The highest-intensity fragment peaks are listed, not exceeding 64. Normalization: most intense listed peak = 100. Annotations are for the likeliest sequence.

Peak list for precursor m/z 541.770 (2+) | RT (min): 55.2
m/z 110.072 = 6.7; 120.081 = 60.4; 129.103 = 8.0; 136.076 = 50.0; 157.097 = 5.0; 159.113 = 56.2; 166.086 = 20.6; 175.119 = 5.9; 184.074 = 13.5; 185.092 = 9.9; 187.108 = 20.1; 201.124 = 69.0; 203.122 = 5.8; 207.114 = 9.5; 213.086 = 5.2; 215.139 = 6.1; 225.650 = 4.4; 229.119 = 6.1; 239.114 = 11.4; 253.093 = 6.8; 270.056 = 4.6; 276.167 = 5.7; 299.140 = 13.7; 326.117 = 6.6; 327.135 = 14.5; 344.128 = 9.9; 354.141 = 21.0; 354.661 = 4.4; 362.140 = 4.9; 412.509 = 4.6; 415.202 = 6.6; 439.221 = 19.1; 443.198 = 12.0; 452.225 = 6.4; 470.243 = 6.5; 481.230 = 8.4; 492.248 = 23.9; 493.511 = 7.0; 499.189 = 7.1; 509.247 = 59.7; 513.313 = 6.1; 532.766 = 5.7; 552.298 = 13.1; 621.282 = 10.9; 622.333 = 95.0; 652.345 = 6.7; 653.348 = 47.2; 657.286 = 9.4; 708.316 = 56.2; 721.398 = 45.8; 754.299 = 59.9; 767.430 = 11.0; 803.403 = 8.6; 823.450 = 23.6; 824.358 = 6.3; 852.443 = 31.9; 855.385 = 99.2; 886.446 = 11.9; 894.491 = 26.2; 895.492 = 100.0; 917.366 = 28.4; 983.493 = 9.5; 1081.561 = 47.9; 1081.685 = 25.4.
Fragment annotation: y5 622.333 | y4 509.247 | Imm-Y 136.076 | y6 721.398 | y7 852.443 | b4-H2O 443.198 | b3-H2O 344.128 | y3 452.225 | y1 175.119 | precursor-H2O^2 532.766 | b2-H2O 213.086 | b3 362.140
Candidate: ETMVIGNYR
Confidence: very strong
Formula: C46H75N13O15S
Monoisotopic mass: 1081.5226 Da
Explained intensity: 24%
Cleavages seen: 6 of 8
Neutral mass: 1081.525 Da
Order not shown by the fragments: E1-T2, N7-Y8

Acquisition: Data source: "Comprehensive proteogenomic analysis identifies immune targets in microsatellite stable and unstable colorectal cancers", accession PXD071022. The origin of the sample is Homo sapiens. Experimental condition: material: primary tumor tissue (colon); clinical group: colorectal adenocarcinoma; extract: HLA class I peptides (W6/32 immunoprecipitation). No protease was added before measurement. Acquisition instrument: Orbitrap Ascend.